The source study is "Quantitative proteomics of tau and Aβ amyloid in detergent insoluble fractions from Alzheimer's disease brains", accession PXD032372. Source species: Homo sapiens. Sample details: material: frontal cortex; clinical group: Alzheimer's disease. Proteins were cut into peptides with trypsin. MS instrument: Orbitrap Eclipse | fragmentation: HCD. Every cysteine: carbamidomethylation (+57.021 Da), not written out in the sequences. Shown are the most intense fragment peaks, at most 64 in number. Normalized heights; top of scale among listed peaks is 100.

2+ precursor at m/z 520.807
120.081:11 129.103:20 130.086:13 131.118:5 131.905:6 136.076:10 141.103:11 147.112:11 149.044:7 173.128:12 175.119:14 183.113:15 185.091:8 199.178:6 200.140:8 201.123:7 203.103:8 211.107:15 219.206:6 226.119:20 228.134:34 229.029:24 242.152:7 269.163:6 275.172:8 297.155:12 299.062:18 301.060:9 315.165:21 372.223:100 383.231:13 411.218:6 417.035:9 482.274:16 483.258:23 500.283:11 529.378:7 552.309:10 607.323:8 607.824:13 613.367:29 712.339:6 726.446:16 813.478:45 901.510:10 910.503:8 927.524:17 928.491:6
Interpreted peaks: 147.112 (y1); 275.172 (y2); 372.223 (y3); 500.283 (y4); 613.367 (y5); 726.446 (y6); 813.478 (y7); 927.524 (y8); 228.134 (b2); 315.165 (b3); 129.103 (y1-18); 130.086 (y1-17); 482.274 (y4-18); 483.258 (y4-17); 910.503 (y8-17); 211.107 (b2-17); 297.155 (b3-18); 411.218 (b4-17); 200.140 (a2); 173.128 (SL-28 internal); 183.113 (SL-18 internal); 201.123 (SL internal); 226.119 (QP internal)
Likeliest peptide: LNSLLQPQK - confident, 99%
PTMs: none; Calculated monoisotopic mass: 1039.6026 Da; Cleavages seen: 8 of 8; Species: Homo sapiens; Precursor neutral mass: 1039.599 Da; Residues the ladder does not order: none